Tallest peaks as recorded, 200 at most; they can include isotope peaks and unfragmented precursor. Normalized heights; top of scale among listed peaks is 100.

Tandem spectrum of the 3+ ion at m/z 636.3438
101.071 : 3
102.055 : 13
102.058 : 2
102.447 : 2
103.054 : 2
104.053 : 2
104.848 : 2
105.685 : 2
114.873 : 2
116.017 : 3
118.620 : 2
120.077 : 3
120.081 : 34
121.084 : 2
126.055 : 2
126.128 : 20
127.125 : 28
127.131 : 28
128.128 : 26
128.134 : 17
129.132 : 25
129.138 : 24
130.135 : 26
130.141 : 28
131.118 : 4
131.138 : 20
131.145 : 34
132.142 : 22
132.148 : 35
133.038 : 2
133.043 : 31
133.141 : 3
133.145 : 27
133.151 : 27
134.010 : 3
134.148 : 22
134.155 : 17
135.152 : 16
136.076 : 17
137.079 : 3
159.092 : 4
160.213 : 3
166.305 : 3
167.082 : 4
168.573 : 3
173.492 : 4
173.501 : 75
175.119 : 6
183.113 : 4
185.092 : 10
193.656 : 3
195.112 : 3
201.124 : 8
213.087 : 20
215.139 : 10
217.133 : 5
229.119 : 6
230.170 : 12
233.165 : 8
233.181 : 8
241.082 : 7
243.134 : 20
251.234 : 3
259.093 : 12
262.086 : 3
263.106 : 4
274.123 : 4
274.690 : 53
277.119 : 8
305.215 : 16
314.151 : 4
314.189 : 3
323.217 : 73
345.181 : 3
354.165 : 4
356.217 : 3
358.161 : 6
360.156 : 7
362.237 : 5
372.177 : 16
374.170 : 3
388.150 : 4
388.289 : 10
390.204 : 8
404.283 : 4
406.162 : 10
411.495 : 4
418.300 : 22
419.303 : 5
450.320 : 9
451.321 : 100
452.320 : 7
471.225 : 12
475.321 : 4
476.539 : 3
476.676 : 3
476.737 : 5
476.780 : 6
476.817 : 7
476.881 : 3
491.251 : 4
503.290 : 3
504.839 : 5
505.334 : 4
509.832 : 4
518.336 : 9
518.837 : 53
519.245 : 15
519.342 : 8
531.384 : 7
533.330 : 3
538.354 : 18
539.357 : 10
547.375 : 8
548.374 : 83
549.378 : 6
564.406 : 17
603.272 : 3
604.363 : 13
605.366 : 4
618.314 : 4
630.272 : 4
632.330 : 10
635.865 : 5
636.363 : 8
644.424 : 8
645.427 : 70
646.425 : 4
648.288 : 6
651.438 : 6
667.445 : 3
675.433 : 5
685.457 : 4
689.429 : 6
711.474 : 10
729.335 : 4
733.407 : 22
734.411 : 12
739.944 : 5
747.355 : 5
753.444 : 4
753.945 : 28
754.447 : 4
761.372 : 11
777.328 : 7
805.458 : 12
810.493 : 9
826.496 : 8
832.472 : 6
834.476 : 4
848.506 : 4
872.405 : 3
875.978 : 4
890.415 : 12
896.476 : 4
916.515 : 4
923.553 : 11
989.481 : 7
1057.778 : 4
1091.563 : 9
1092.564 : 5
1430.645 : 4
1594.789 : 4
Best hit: IEEFLEEVLC[Carbamidomethyl]PPK[TMTpro], probability 99%
Modified residues: carbamidomethylation on C10 and a TMTpro tag on K13 | Calculated mass: 1906.0082 Da | Explained intensity: 60% | Bonds covered: 11 of 12 | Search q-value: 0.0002 | Protein match: Chloride intracellular channel protein 4 (Clic4, Q9QYB1) | Location: 91-103 | Organism: Mus musculus | Observed mass: 1906.010 Da | Order not shown by the fragments: I1-E2
Fragment annotation: 451.321 [y1] | 548.374 [y2] | 323.217 [y3²⁺] | 645.427 [y3] | 274.690 [y2²⁺] | 132.148 [tag reporter] | 120.081 [immonium F] | 131.145 [tag reporter] | 133.043 [immonium C(cam)] | 127.131 [tag reporter] | 127.125 [tag reporter] | 130.141 [tag reporter] | 133.145 [tag reporter] | 133.151 [tag reporter] | 128.128 [tag reporter] | 130.135 [tag reporter] | 129.132 [tag reporter] | 129.138 [tag reporter] | 132.142 [tag reporter] | 134.148 [tag reporter] | 126.128 [tag reporter] | 243.134 [b2] | 131.138 [tag reporter] | 134.155 [tag reporter] | 128.134 [tag reporter] | 305.215 [intact tag] | 372.177 [b3] | 135.152 [tag reporter] | 519.245 [b4] | 102.055 [immonium E] | 259.093 [int. EE] | 890.415 [b7] | 805.458 [y4] | 761.372 [b6] | 215.139 [a2] | 406.162 [int. EEF] | 632.330 [b5] | 277.119 [int. EF] | 390.204 [int. EFL] | 201.124 [int. EV-CO] | 452.320 [y1 M+1] | 241.082 [int. EE-H2O] | 989.481 [b8] | 358.161 [int. EEV] | 549.378 [y2 M+1] | 229.119 [int. EV] | 274.123 [int. LC[Carbamidomethyl]] | 388.150 [int. EEF-H2O] | 646.425 [y3 M+1] | 491.251 [a4] | 354.165 [b3-H2O] | 872.405 [b7-H2O] | 195.112 [int. PP] | 133.141 [tag reporter] | 121.084 [immonium F M+1]

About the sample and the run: Organism: Mus musculus. Cleaved with trypsin. MS/MS on Orbitrap Fusion, fragmentation by HCD.